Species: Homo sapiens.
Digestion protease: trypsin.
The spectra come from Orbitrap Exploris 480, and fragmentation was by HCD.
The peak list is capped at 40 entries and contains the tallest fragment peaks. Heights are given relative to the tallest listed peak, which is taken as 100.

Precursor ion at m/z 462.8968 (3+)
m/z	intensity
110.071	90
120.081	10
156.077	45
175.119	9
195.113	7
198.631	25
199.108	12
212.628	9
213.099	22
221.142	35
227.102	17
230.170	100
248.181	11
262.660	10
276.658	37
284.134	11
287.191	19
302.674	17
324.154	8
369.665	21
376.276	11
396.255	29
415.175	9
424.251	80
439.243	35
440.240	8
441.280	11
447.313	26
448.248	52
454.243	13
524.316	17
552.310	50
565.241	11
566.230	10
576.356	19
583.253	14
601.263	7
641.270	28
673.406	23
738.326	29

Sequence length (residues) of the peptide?
Its length is 11 residues.

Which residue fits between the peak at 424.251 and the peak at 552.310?
Observed 128.059, residue mass 128.059, matched to glutamine (Q).

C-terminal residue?
It is histidine (H).

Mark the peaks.
y1 (156.077), y2 (213.099), y3 (284.134), y4 (415.175), y6 (641.270), y7 (738.326), y7^2+ (369.665), b1 (287.191), b2 (424.251), b2^2+ (212.628), b3 (552.310), b3^2+ (276.658), a2 (396.255), a3 (524.316), internal-PP (195.113), internal-PE-CO (199.108), internal-PE (227.102), internal-PPE (324.154), internal-PPEMAG (583.253), imm. H (110.071), cleaved tag (230.170)

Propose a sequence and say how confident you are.
[+229.1629]-GHQPPPEMAGH, 99%